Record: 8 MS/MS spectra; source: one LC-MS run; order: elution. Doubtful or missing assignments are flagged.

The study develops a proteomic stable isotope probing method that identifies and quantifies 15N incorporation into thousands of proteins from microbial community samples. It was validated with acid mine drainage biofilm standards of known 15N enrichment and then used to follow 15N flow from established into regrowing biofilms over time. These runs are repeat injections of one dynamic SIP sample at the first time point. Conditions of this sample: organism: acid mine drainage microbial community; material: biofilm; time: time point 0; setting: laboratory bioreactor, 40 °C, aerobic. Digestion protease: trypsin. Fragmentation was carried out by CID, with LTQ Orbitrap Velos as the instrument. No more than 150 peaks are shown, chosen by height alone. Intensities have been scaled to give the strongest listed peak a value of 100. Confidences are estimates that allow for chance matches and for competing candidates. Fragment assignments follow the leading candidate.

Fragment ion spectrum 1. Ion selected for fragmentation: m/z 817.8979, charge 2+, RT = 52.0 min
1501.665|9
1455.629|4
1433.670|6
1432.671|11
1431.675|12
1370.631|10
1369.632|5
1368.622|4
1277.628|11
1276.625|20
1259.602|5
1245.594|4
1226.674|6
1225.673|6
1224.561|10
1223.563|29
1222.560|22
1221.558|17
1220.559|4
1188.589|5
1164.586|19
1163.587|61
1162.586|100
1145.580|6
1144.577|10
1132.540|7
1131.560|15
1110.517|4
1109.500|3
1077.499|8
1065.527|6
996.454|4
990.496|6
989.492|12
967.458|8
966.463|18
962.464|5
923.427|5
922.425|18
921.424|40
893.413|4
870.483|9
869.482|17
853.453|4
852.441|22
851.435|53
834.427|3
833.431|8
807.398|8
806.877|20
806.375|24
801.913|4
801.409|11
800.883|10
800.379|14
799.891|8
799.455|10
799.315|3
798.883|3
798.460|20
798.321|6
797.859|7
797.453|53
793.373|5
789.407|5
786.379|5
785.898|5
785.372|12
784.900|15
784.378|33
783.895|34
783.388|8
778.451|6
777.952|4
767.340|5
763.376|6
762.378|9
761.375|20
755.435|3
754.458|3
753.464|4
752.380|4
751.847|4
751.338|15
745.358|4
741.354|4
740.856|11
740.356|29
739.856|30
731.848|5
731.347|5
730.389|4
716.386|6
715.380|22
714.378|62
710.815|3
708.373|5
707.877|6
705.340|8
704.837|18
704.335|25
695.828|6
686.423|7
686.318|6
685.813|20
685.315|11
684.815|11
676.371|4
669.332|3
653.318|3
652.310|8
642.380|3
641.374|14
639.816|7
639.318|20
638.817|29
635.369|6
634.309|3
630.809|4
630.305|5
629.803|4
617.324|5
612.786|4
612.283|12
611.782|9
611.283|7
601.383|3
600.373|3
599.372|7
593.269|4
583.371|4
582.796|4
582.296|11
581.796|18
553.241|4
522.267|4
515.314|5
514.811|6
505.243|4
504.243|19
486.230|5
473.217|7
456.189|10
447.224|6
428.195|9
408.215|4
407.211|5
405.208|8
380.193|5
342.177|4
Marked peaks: 447.224: y5, 456.189: b5-NH3, 473.217: b5, 486.230: y6-H2O, 504.243: y6, 505.243: y6 isotope, 553.241: b6-NH3, 581.796: y12^2, 582.296: y12^2 isotope, 582.796: y12^2 2nd isotope, 617.324: y7, 630.305: y13-NH3^2, 630.809: y13-NH3^2 isotope, 638.817: y13^2, 639.318: y13^2 isotope, 639.816: y13^2 2nd isotope, 652.310: b7-NH3, 653.318: b7-NH3 isotope, 669.332: b7, 695.828: y14-NH3^2, 704.335: y14^2, 704.837: y14^2 isotope, 705.340: y14^2 2nd isotope, 714.378: y8, 715.380: y8 isotope, 716.386: y8 2nd isotope, 731.347: y15-NH3^2, 731.848: y15-NH3^2 isotope, 739.856: y15^2, 740.356: y15^2 isotope, 740.856: y15^2 2nd isotope, 741.354: y15^2 3rd isotope, 767.340: b8-NH3, 833.431: y9-H2O, 834.427: y9-H2O isotope, 851.435: y9, 852.441: y9 isotope, 921.424: b9, 922.425: b9 isotope, 923.427: b9 2nd isotope, 966.463: y10, 967.458: y10 isotope, 1065.527: y11, 1131.560: b11, 1144.577: y12-H2O, 1145.580: y12-H2O isotope, 1162.586: y12, 1163.587: y12 isotope, 1164.586: y12 2nd isotope, 1188.589: b12, 1245.594: b13, 1259.602: y13-NH3, 1276.625: y13, 1277.628: y13 isotope, 1431.675: b15, 1432.671: b15 isotope, 1433.670: b15 2nd isotope
Leading candidate: GVAMNPVDHPLGGGEGK [very strong]
Error: -4.3 ppm
Backbone bonds with an ion: 13 of 16

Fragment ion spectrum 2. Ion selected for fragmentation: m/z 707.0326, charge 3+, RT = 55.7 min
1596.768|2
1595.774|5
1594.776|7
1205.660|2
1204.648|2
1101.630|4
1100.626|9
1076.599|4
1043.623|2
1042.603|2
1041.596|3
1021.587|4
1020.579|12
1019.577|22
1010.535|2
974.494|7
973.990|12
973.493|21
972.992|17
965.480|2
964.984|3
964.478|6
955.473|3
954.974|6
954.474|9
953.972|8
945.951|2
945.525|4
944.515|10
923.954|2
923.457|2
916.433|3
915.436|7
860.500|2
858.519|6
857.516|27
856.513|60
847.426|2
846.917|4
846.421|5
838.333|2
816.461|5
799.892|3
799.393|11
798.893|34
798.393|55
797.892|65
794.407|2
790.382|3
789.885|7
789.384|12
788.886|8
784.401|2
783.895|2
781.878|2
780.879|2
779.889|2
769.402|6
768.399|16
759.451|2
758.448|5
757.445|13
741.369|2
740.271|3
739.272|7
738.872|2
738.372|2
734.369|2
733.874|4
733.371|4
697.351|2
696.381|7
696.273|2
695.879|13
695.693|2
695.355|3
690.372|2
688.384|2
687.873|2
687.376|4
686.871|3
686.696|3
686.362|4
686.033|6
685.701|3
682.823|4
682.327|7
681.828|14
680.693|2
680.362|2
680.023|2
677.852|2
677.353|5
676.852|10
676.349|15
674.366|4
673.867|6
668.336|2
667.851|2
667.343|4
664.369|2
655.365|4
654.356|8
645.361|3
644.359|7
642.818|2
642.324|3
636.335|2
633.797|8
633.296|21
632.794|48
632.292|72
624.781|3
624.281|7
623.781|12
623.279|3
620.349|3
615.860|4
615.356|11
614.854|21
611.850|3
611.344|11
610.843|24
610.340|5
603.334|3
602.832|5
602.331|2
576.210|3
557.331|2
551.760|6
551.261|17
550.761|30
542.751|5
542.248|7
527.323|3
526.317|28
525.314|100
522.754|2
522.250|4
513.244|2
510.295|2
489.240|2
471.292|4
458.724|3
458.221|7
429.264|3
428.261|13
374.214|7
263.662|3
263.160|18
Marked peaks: 263.160: y5^2, 263.662: y5^2 isotope, 428.261: y4, 429.264: y4 isotope, 458.221: y8^2, 458.724: y8^2 isotope, 510.295: b9^2, 513.244: y9-H2O^2, 522.250: y9^2, 522.754: y9^2 isotope, 525.314: y5, 526.317: y5 isotope, 527.323: y5 2nd isotope, 542.248: y10-NH3^2, 542.751: y10-NH3^2 isotope, 550.761: y10^2, 551.261: y10^2 isotope, 551.760: y10^2 2nd isotope, 557.331: b5, 602.832: b11^2, 603.334: b11^2 isotope, 623.781: y11-NH3^2, 624.281: y11-NH3^2 isotope, 624.781: y11-NH3^2 2nd isotope, 632.292: y11^2, 632.794: y11^2 isotope, 633.296: y11^2 2nd isotope, 633.797: y11^2 3rd isotope, 644.359: b6, 645.361: b6 isotope, 654.356: y6, 655.365: y6 isotope, 667.343: b12-H2O^2, 676.349: b12^2, 676.852: b12^2 isotope, 677.353: b12^2 2nd isotope, 677.852: b12^2 3rd isotope, 681.828: y12^2, 682.327: y12^2 isotope, 682.823: y12^2 2nd isotope, 685.701: prec-CH4SO^3, 686.033: prec-CH4SO^3 isotope, 686.362: prec-CH4SO^3 2nd isotope, 686.696: prec-CH4SO^3 3rd isotope, 733.371: b13^2, 733.874: b13^2 isotope, 734.369: b13^2 2nd isotope, 738.372: y13^2, 738.872: y13^2 isotope, 757.445: b7, 758.448: b7 isotope, 759.451: b7 2nd isotope, 768.399: y7, 769.402: y7 isotope, 781.878: y14^2, 788.886: b14-H2O^2, 789.384: b14-NH3^2, 789.885: b14-NH3^2 isotope, 790.382: b14-NH3^2 2nd isotope, 797.892: b14^2, 798.393: b14^2 isotope, 798.893: b14^2 2nd isotope, 799.393: b14^2 3rd isotope, 846.421: b15^2, 846.917: b15^2 isotope, 847.426: b15^2 2nd isotope, 856.513: b8, 857.516: b8 isotope, 858.519: b8 2nd isotope, 915.436: y8, 916.433: y8 isotope, 923.457: b17^2, 923.954: b17^2 isotope, 953.972: y17^2, 954.474: y17^2 isotope, 954.974: y17^2 2nd isotope, 955.473: y17^2 3rd isotope, 964.478: b18-NH3^2, 964.984: b18-NH3^2 isotope, 965.480: b18-NH3^2 2nd isotope, 972.992: b18^2, 973.493: b18^2 isotope, 973.990: b18^2 2nd isotope, 974.494: b18^2 3rd isotope, 1019.577: b9, 1020.579: b9 isotope, 1021.587: b9 2nd isotope, 1076.599: b10, 1204.648: b11, 1205.660: b11 isotope, 1594.776: b14, 1595.774: b14 isotope, 1596.768: b14 2nd isotope
Leading candidate: VIDKTSLVYGQM(ox)NEPPGVR [very strong]
Error: -0.9 ppm
Backbone bonds with an ion: 14 of 18

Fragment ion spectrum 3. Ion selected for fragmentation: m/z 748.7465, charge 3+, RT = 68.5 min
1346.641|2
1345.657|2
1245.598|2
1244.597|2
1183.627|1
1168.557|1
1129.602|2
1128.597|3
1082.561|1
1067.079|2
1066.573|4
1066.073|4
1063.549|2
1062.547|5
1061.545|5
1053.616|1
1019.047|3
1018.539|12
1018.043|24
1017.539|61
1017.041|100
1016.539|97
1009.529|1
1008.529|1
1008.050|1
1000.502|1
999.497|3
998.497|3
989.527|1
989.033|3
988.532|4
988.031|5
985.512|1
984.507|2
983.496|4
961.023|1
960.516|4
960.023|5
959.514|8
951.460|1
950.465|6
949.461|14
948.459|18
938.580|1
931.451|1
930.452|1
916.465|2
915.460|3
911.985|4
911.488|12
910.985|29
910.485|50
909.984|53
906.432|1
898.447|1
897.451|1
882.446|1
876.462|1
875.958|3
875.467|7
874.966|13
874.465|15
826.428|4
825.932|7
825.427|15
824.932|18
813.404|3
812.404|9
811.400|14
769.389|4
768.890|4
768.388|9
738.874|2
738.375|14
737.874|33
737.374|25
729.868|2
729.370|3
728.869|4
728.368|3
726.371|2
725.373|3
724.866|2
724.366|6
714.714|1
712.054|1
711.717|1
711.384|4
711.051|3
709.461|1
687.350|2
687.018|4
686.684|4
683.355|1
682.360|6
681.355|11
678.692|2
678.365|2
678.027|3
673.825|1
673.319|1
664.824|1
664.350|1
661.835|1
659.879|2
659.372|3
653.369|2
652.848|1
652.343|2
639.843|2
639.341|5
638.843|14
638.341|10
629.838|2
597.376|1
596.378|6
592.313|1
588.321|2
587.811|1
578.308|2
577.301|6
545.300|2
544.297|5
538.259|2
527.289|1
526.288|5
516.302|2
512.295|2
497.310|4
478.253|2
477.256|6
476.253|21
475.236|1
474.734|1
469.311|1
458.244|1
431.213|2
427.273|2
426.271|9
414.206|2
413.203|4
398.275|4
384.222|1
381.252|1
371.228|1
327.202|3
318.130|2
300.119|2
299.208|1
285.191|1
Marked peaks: 299.208: a4, 327.202: b4, 384.222: internal INVG, 398.275: a5, 426.271: b5, 427.273: b5 isotope, 469.311: a6, 497.310: b6, 596.378: b7, 597.376: b7 isotope, 661.835: y12^2, 678.027: y20^3, 678.365: y20^3 isotope, 709.461: b8, 711.051: y21^3, 711.384: y21^3 isotope, 711.717: y21^3 2nd isotope, 712.054: y21^3 3rd isotope, 768.388: y14^2, 768.890: y14^2 isotope, 769.389: y14^2 2nd isotope, 824.932: y15^2, 825.427: y15^2 isotope, 825.932: y15^2 2nd isotope, 826.428: y15^2 3rd isotope, 874.465: y16^2, 874.966: y16^2 isotope, 875.467: y16^2 2nd isotope, 909.984: y17^2, 910.485: y17^2 isotope, 910.985: y17^2 2nd isotope, 911.488: y17^2 3rd isotope, 959.514: y18^2, 960.023: y18^2 isotope, 960.516: y18^2 2nd isotope, 961.023: y18^2 3rd isotope, 988.031: y19^2, 988.532: y19^2 isotope, 989.033: y19^2 2nd isotope, 989.527: y19^2 3rd isotope, 1016.539: y20^2, 1017.041: y20^2 isotope, 1017.539: y20^2 2nd isotope, 1018.043: y20^2 3rd isotope, 1066.073: y21^2, 1066.573: y21^2 isotope, 1067.079: y21^2 2nd isotope
Leading candidate: IVGGVAVINVGAATETEMKEKK [strong]
Error: -0.8 ppm
Backbone bonds with an ion: 9 of 21

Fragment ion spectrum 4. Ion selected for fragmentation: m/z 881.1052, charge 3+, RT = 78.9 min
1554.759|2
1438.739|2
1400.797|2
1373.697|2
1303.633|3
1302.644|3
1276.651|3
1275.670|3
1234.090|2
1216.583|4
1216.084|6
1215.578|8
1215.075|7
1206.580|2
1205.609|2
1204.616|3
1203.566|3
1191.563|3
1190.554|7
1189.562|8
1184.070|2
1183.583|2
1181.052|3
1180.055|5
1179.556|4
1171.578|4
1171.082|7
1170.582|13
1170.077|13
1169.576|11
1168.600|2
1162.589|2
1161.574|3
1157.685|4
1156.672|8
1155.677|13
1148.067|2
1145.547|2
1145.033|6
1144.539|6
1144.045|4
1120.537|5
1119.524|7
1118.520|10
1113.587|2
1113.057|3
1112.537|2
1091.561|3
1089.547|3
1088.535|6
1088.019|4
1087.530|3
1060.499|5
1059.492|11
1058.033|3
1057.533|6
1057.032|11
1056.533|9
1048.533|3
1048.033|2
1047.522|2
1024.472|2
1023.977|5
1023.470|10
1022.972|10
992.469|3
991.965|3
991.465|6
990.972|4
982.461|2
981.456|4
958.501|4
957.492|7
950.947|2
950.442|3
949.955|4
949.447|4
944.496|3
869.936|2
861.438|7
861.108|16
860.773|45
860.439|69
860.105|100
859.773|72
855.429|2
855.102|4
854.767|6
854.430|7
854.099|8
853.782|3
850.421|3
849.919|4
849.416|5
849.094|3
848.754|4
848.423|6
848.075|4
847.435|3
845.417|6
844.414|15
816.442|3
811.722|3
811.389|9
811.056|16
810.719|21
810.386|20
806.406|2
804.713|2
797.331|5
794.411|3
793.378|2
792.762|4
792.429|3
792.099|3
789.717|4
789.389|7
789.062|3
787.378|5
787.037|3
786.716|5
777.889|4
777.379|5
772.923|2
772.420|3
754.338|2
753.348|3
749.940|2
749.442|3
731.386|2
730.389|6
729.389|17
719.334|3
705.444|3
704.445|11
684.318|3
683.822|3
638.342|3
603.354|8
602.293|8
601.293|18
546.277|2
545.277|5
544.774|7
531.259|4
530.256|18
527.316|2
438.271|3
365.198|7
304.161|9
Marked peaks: 304.161: y2, 365.198: y6^2, 530.256: y4, 531.259: y4 isotope, 544.774: y9^2, 545.277: y9^2 isotope, 601.293: y5, 602.293: y5 isotope, 638.342: b12^2, 683.822: y11^2, 684.318: y11^2 isotope, 719.334: y12^2, 729.389: y6, 730.389: y6 isotope, 731.386: y6 2nd isotope, 777.379: b14^2, 810.386: y21^3, 810.719: y21^3 isotope, 811.056: y21^3 2nd isotope, 811.389: y21^3 3rd isotope, 844.414: y7, 845.417: y7 isotope, 848.075: y22^3, 849.416: y14^2, 849.919: y14^2 isotope, 850.421: y14^2 2nd isotope, 859.773: prec-CH4SO^3, 860.105: prec-CH4SO^3 isotope, 860.439: prec-CH4SO^3 2nd isotope, 860.773: prec-CH4SO^3 3rd isotope, 944.496: b9, 949.447: y16^2, 949.955: y16^2 isotope, 957.492: y8, 958.501: y8 isotope, 990.972: y17-CH4SO^2, 1022.972: y17^2, 1023.470: y17^2 isotope, 1023.977: y17^2 2nd isotope, 1024.472: y17^2 3rd isotope, 1047.522: b19-H2O^2, 1056.533: b19^2, 1057.032: b19^2 isotope, 1057.533: b19^2 2nd isotope, 1058.033: b19^2 3rd isotope, 1088.535: y9, 1089.547: y9 isotope, 1091.561: b10, 1144.045: y19^2, 1144.539: y19^2 isotope, 1145.033: y19^2 2nd isotope, 1169.576: b21^2, 1170.077: b21^2 isotope, 1170.582: b21^2 2nd isotope, 1171.082: b21^2 3rd isotope, 1179.556: y20^2, 1180.055: y20^2 isotope, 1203.566: y10, 1204.616: b11, 1205.609: b11 isotope, 1206.580: y21-NH3^2, 1215.075: y21^2, 1215.578: y21^2 isotope, 1216.084: y21^2 2nd isotope, 1216.583: y21^2 3rd isotope, 1234.090: b22^2, 1275.670: b12, 1438.739: b13
Leading candidate: VLAANKM(ox)AEFLAYDMIDKAPEER [very strong]
Error: +0.4 ppm
Backbone bonds with an ion: 19 of 22

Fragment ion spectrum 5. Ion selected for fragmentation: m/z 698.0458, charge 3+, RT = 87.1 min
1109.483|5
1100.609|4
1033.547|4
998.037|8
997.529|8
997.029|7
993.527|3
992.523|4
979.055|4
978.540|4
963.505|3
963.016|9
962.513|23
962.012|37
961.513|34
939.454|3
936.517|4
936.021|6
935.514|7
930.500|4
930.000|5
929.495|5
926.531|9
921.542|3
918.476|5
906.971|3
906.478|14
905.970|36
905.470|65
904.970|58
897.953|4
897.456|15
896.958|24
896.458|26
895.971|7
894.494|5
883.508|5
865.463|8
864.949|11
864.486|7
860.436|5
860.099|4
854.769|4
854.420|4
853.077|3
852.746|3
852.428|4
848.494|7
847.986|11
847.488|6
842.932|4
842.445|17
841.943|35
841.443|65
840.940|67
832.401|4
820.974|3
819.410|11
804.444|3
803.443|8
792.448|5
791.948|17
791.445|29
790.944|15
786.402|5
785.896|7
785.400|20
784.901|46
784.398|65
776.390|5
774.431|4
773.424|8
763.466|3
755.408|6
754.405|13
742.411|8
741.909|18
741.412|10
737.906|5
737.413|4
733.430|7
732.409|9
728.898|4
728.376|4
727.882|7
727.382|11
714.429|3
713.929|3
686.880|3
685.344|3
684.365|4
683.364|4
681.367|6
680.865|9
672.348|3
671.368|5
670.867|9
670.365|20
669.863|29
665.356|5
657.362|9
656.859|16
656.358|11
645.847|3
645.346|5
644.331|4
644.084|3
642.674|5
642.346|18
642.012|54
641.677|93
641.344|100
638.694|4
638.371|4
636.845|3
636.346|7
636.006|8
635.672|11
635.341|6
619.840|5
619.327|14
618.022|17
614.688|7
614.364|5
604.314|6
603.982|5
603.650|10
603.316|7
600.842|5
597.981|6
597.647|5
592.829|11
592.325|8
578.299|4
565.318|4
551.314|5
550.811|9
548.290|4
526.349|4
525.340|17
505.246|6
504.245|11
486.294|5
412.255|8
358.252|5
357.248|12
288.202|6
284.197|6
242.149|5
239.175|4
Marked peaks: 242.149: internal IQ, 284.197: b3, 412.255: b4, 525.340: b5, 526.349: b5 isotope, 548.290: y4, 550.811: y10^2, 551.314: y10^2 isotope, 603.650: y16^3, 603.982: y16^3 isotope, 604.314: y16^3 2nd isotope, 619.327: y5, 641.344: y17^3, 641.677: y17^3 isotope, 642.012: y17^3 2nd isotope, 642.346: y17^3 3rd isotope, 645.346: b12^2, 645.847: b12^2 isotope, 669.863: y12^2, 670.365: y12^2 isotope, 670.867: y12^2 2nd isotope, 671.368: y12^2 3rd isotope, 672.348: b13-NH3^2, 680.865: b13^2, 681.367: b13^2 isotope, 727.382: y13^2, 727.882: y13^2 isotope, 728.898: b14-NH3^2, 732.409: y6, 737.413: b14^2, 754.405: b7, 755.408: b7 isotope, 784.398: y14^2, 784.901: y14^2 isotope, 785.400: y14^2 2nd isotope, 785.896: y14^2 3rd isotope, 803.443: y7, 804.444: y7 isotope, 840.940: y15^2, 841.443: y15^2 isotope, 841.943: y15^2 2nd isotope, 842.445: y15^2 3rd isotope, 895.971: y16-H2O^2, 896.458: y16-NH3^2, 896.958: y16-NH3^2 isotope, 897.456: y16-NH3^2 2nd isotope, 897.953: y16-NH3^2 3rd isotope, 904.970: y16^2, 905.470: y16^2 isotope, 905.970: y16^2 2nd isotope, 906.478: y16^2 3rd isotope, 961.513: y17^2, 962.012: y17^2 isotope, 962.513: y17^2 2nd isotope, 963.016: y17^2 3rd isotope, 992.523: b9, 993.527: b9 isotope, 997.029: y18^2, 997.529: y18^2 isotope, 998.037: y18^2 2nd isotope, 1100.609: y10
Leading candidate: VAIQLNDTHPSIAIAELMR [very strong]
Error: +0.4 ppm
Backbone bonds with an ion: 12 of 18

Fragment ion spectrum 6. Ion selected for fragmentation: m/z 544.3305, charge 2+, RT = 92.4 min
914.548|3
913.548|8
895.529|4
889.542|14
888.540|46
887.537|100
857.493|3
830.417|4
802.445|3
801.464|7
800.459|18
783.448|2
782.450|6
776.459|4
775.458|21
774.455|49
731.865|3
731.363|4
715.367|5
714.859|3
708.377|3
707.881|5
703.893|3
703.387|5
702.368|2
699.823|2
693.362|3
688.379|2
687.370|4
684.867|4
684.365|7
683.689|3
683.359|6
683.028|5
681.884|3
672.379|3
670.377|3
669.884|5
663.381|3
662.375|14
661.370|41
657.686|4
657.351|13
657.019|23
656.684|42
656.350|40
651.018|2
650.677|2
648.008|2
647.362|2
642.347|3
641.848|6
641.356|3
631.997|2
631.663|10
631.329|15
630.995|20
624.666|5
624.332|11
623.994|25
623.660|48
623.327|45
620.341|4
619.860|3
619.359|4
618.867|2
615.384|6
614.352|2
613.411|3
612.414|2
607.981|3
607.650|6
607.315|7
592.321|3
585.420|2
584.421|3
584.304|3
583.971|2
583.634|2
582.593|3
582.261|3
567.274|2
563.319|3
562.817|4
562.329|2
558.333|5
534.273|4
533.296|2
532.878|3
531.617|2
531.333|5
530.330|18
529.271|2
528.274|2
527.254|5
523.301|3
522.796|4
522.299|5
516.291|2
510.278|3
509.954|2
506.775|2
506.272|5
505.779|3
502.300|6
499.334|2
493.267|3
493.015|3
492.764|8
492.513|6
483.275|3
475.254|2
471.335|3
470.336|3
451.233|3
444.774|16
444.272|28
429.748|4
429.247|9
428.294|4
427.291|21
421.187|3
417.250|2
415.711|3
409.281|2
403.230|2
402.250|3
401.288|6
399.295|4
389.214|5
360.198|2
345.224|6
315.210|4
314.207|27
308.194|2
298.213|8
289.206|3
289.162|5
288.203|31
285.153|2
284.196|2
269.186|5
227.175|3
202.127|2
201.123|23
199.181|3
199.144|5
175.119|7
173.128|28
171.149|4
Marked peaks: 173.128: a2, 175.119: y1, 199.181: internal II-CO, 201.123: b2, 202.127: b2 isotope, 227.175: internal II, 288.203: y2, 289.206: y2 isotope, 314.207: b3, 315.210: b3 isotope, 399.295: a4, 401.288: y3, 409.281: b4-H2O, 427.291: b4, 428.294: b4 isotope, 444.272: y7^2, 444.774: y7^2 isotope, 530.330: y4, 531.333: y4 isotope, 558.333: b5, 661.370: y5, 662.375: y5 isotope, 663.381: y5 2nd isotope, 687.370: b6, 688.379: b6 isotope, 774.455: y6, 775.458: y6 isotope, 776.459: y6 2nd isotope, 782.450: b7-H2O, 783.448: b7-H2O isotope, 800.459: b7, 801.464: b7 isotope, 887.537: y7, 888.540: y7 isotope, 889.542: y7 2nd isotope, 895.529: b8-H2O, 913.548: b8, 914.548: b8 isotope
Leading candidate: TVIIMELIR [very strong]
Error: -0.6 ppm
Backbone bonds with an ion: 7 of 8

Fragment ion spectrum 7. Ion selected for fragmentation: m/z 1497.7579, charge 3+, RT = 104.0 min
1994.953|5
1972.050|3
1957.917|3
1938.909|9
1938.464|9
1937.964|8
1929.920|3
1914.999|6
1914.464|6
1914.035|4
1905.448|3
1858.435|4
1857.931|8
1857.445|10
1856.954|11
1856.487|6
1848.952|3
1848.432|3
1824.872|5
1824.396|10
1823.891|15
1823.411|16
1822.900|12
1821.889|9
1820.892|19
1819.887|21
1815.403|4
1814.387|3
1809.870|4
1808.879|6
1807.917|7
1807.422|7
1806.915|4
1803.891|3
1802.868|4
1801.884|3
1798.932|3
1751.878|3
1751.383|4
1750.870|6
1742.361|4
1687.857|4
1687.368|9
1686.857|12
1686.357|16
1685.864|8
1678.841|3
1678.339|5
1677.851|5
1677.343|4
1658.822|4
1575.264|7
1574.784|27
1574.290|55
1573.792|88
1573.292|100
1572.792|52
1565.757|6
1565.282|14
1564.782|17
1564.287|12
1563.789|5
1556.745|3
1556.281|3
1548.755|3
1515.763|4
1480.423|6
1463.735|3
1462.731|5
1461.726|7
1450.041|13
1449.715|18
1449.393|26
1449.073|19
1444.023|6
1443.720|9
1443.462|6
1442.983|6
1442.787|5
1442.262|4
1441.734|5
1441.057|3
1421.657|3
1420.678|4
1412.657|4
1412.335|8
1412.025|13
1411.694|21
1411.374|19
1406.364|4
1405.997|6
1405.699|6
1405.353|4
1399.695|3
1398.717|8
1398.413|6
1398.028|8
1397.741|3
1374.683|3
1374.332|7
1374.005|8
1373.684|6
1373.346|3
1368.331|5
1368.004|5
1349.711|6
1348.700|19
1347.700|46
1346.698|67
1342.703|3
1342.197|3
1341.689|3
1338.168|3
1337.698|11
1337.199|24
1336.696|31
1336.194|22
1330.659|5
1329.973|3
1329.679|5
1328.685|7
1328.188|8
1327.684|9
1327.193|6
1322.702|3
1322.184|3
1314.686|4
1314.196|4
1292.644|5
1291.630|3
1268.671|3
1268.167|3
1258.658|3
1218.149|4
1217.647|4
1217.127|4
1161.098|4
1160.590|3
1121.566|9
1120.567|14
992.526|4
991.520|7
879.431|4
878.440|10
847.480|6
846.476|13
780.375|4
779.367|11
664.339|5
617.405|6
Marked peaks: 617.405: y5, 664.339: b6, 779.367: b7, 780.375: b7 isotope, 846.476: y7, 847.480: y7 isotope, 878.440: b8, 991.520: b9, 992.526: b9 isotope, 1120.567: b10, 1121.566: b10 isotope, 1291.630: b12, 1292.644: b12 isotope, 1346.698: y12, 1347.700: y12 isotope, 1348.700: y12 2nd isotope, 1349.711: y12 3rd isotope, 1398.717: y25^2, 1420.678: b13, 1441.057: y38^3, 1443.720: y13-NH3, 1548.755: b14, 1564.287: b28-H2O^2, 1564.782: b28-H2O^2 isotope, 1565.282: b28-H2O^2 2nd isotope, 1658.822: b30^2, 1677.343: y30-H2O^2, 1677.851: y30-H2O^2 isotope, 1678.339: y30-H2O^2 2nd isotope, 1678.841: y30-H2O^2 3rd isotope, 1742.361: y31-NH3^2, 1750.870: y31^2, 1751.383: y31^2 isotope, 1751.878: y31^2 2nd isotope, 1798.932: y32-NH3^2, 1801.884: y16-NH3, 1808.879: b16, 1809.870: b16 isotope, 1814.387: b33-H2O^2, 1848.432: y33-NH3^2, 1856.954: y33^2, 1857.445: y33^2 isotope, 1905.448: y34-H2O^2, 1914.464: y34^2, 1937.964: b35^2, 1938.464: b35^2 isotope
Leading candidate: LGEHNIDVLEGNEQFINAAKIITH(ox)PNFNGNTLDNDIMLIK [moderate] / LGEHNIDVLEGNEQFINAAKIITHP(ox)NFNGNTLDNDIMLIK [very weak]

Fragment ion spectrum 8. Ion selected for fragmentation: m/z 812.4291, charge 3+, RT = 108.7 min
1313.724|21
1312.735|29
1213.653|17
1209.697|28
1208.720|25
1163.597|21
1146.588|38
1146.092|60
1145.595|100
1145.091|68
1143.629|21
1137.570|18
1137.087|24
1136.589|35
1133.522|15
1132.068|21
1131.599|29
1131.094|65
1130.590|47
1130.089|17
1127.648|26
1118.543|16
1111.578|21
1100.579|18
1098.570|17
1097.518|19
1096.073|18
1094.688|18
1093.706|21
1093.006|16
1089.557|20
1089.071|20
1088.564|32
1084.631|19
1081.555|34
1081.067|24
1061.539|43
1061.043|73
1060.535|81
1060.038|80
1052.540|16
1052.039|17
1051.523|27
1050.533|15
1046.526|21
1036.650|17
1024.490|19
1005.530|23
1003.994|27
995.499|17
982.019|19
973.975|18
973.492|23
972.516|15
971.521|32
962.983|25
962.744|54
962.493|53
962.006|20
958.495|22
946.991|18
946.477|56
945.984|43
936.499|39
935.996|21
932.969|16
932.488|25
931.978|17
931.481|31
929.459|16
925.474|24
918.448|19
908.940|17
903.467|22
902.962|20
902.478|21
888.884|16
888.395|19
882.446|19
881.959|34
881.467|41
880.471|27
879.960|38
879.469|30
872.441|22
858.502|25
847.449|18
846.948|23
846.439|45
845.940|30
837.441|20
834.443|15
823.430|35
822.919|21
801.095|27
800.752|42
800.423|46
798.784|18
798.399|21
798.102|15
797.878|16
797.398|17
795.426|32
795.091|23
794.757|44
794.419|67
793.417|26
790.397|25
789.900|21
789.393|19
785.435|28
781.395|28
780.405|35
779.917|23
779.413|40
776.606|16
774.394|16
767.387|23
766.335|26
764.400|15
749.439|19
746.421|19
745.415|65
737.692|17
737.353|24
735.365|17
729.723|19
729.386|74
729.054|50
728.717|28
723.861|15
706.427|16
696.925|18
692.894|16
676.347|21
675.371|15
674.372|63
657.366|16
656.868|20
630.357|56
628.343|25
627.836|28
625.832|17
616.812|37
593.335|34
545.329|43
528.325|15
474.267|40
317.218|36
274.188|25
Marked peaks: 317.218: y3, 545.329: y5, 593.335: b11^2, 616.812: y12-H2O^2, 625.832: y12^2, 627.836: b12-H2O^2, 628.343: b12-H2O^2 isotope, 674.372: y6, 675.371: y6 isotope, 676.347: y13^2, 745.415: y7, 746.421: y7 isotope, 780.405: b15-H2O^2, 789.393: b15^2, 789.900: b15^2 isotope, 790.397: b15^2 2nd isotope, 837.441: b16-NH3^2, 845.940: b16^2, 846.439: b16^2 isotope, 846.948: b16^2 2nd isotope, 847.449: b16^2 3rd isotope, 858.502: y8, 872.441: b8, 881.467: b17^2, 945.984: b18^2, 946.477: b18^2 isotope, 971.521: b9, 972.516: b9 isotope, 1005.530: y9, 1051.523: b20-NH3^2, 1060.038: b20^2, 1060.535: b20^2 isotope, 1061.043: b20^2 2nd isotope, 1061.539: b20^2 3rd isotope, 1088.564: b21^2, 1089.071: b21^2 isotope, 1136.589: b22-NH3^2, 1137.087: b22-NH3^2 isotope, 1145.091: b22^2, 1145.595: b22^2 isotope, 1146.092: b22^2 2nd isotope, 1146.588: b22^2 3rd isotope, 1163.597: y11
Leading candidate: KAMLEDIAVLTSGTM(ox)IAEDLGLK [very strong]
Error: -1.8 ppm
Backbone bonds with an ion: 13 of 22